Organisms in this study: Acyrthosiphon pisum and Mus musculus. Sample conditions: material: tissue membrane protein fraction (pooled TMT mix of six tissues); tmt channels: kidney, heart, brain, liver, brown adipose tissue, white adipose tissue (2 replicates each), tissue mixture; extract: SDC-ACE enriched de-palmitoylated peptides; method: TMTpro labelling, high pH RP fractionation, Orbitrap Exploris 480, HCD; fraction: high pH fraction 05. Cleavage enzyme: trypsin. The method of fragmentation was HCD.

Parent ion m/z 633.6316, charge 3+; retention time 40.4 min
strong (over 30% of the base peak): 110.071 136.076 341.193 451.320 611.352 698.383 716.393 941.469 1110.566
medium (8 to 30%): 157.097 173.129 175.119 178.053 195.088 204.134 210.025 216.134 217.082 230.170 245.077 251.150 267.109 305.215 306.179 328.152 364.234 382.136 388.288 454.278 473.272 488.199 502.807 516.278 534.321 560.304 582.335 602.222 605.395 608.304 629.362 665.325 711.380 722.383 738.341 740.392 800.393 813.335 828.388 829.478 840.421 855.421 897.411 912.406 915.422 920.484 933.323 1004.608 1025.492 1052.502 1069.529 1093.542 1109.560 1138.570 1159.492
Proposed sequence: IIHEDGYSEDEC(+57.02)K(+304.21) - very strong
Precursor mass error: +2.2 ppm; Share of listed intensity explained: 38%; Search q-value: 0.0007; Protein: Guanine nucleotide-binding protein G(i) subunit alpha-3 (Gnai3, Q9DC51); Protein positions: 55-67; Organism: Mus musculus; Observed mass: 1897.873 Da; Residues the ladder does not order: I1-H3, E4-D5
Ion assignments: {"imm. H": 110.07, "imm. Y": 136.08, "tag ion": 305.22, "y2++": 306.18, "b3+": 364.23, "HED internal": 382.14, "y1+": 451.32, "b5+": 608.30, "y2+": 611.35, "b6+": 665.33, "y3-H2O+": 722.38, "y3+": 740.39, "a7+": 800.39, "b7+": 828.39, "y4+": 855.42, "b8-H2O+": 897.41, "b8+": 915.42, "b10+": 1159.49}